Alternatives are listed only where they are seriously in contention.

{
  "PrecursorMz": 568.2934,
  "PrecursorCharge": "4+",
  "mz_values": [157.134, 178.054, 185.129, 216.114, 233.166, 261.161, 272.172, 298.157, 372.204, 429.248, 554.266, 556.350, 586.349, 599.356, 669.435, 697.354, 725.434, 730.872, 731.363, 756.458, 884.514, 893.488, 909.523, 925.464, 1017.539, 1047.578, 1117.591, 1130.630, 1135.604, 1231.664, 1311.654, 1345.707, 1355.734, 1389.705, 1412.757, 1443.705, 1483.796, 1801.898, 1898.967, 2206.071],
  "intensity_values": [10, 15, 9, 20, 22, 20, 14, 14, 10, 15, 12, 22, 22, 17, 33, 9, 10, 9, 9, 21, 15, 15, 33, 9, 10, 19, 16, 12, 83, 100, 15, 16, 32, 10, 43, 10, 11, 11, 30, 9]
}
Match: [Carbamidomethyl]-WKPPMIDNPSYQGIWKPR
Certainty: 50%
Other possibilities: WK[Carbamidomethyl]PPMIDNPSYQGIWKPR (confidence 25%); other (confidence 25%)
The fragments leave the site open.
Assignments, assuming the first:
1231.664 y10
1898.967 y16
586.349 y4
756.458 y6
216.114 a1
1047.578 y8
1117.591 y9-NH3
1345.707 y11
884.514 y7
272.172 y2
554.266 int(PPMID)
1801.898 y15
372.204 b2
1443.705 y12-NH3
697.354 b5
730.872 y12^2
925.464 b7

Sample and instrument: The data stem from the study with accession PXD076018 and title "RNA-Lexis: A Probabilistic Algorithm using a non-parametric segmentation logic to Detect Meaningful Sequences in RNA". Sample source (organism): Homo sapiens. Enzymatic digestion was performed using trypsin. The experiment used Orbitrap Exploris 480 as its mass spectrometer. Note that fragments of known charge are reported as if singly charged.